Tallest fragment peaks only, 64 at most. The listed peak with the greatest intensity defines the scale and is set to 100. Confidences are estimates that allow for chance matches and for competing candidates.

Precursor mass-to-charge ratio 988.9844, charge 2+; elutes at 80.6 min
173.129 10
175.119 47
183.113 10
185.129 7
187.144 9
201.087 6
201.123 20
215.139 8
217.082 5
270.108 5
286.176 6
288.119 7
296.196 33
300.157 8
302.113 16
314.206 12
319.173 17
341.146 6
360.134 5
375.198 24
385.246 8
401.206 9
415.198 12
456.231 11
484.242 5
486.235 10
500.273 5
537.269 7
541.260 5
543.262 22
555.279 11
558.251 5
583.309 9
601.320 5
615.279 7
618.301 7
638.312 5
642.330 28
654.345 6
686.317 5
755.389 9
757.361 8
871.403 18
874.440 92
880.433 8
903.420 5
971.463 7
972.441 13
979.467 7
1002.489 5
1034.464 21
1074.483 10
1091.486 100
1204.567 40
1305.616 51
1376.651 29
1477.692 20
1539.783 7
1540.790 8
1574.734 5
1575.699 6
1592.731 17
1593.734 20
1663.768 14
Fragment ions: [(175.119, "y1"), (319.173, "y3"), (456.231, "y4"), (543.262, "y5"), (642.330, "y6"), (757.361, "y7"), (871.403, "y8"), (1034.464, "y9"), (1091.486, "y10"), (1204.567, "y11"), (1305.616, "y12"), (1376.651, "y13"), (1477.692, "y14"), (1592.731, "y15"), (1663.768, "y16"), (201.123, "b2"), (314.206, "b3"), (385.246, "b4"), (500.273, "b5"), (601.320, "b6"), (1574.734, "y15-H2O"), (1575.699, "y15-NH3"), (183.113, "b2-H2O"), (296.196, "b3-H2O"), (583.309, "b6-H2O"), (654.345, "b7-H2O"), (755.389, "b8-H2O"), (173.129, "a2"), (185.129, "internal IA"), (187.144, "internal TI-CO"), (215.139, "internal TI"), (217.082, "internal DT"), (270.108, "internal ADT-H2O"), (286.176, "internal TIA"), (288.119, "internal ADT"), (300.157, "internal IAD"), (401.206, "internal TIAD"), (1593.734, "y15 13C")]
Sequence: VTIADTATLGYNDVSHGSR
Est. probability: 0.99
Also possible: n/a
PTMs: none
Precursor mass error: -2.9 ppm
Intensity explained: 69%
Protein: Xanthine dehydrogenase family protein, large subunit (SPOA0414, Q5LKG7)
Protein positions: 505-523
Species: Ruegeria pomeroyi
Observed mass: 1975.954 Da

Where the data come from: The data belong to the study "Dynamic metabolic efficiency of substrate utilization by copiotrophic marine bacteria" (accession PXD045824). Organisms in this study: Alteromonas macleodii and Ruegeria pomeroyi DSS-3. The sample: strain: DSS-3; material: cells; medium: acetate. The enzyme used for digestion was trypsin. Instrument of acquisition: Orbitrap Fusion.